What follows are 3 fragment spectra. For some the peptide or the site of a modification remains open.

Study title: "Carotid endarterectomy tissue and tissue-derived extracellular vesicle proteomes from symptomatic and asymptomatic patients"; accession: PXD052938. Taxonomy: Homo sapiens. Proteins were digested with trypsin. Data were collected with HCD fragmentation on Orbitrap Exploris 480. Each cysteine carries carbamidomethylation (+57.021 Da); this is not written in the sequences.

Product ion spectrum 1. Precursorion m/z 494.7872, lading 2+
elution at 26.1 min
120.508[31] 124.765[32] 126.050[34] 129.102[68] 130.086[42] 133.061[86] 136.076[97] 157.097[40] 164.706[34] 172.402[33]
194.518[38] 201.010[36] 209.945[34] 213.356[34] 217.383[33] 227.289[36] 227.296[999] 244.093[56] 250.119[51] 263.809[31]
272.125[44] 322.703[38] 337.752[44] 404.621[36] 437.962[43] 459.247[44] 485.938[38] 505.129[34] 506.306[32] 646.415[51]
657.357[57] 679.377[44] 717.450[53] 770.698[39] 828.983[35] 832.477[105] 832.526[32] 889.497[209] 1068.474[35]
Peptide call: VGDASLTVVK
Match probability: 90%
Mods: none | Formula: C43H77N11O15 | Intensity explained: 23% | Organism: Homo sapiens | Observed mass: 987.560 Da | Termini: one end was not made by the enzyme | Order not fixed by the main ion series: S5-K10
Labelled peaks:
ion	m/z
a2	129.102
y1-NH3	130.086
b2	157.097
int(GDA)	244.093
b3	272.125
y6	646.415
y7	717.450
y8	832.477
y9	889.497

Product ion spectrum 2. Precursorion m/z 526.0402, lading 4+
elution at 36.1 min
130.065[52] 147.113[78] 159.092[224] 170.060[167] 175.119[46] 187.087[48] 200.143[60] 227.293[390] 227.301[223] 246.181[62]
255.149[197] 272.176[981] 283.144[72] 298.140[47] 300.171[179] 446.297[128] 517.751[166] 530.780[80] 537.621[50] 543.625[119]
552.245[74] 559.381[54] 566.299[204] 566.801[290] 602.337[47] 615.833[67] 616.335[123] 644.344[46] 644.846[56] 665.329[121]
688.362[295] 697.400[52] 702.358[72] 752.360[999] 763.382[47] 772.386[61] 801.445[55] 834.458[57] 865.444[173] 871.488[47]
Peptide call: GRVSVPTHPEAVGDAS(-h2o)LTVVK
Match probability: 25%
Close rivals: GRVSVPTHPEAVGD(-h2o)ASLTVVK [15%]
The site of the modification is ambiguous.
Observed mass: 2100.132 Da
Labelled peaks, taking the likeliest candidate:
ion	m/z
y1	147.113
y2	246.181
y4	446.297
b10²⁺	530.780
y5	559.381
b11²⁺	566.299
b12²⁺	615.833
b13²⁺	644.344
b13²⁺+i	644.846
b7	697.400
b8	834.458
y9	871.488

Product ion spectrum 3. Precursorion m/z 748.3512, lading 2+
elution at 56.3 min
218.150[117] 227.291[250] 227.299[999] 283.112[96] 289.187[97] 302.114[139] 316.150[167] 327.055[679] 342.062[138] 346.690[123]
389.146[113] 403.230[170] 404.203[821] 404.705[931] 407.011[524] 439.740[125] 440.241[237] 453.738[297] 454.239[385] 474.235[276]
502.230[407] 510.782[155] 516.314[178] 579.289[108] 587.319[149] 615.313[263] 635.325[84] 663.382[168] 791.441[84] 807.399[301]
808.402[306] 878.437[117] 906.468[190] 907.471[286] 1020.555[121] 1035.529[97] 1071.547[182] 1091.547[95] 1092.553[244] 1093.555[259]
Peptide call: unknown
Observed mass: 1494.688 Da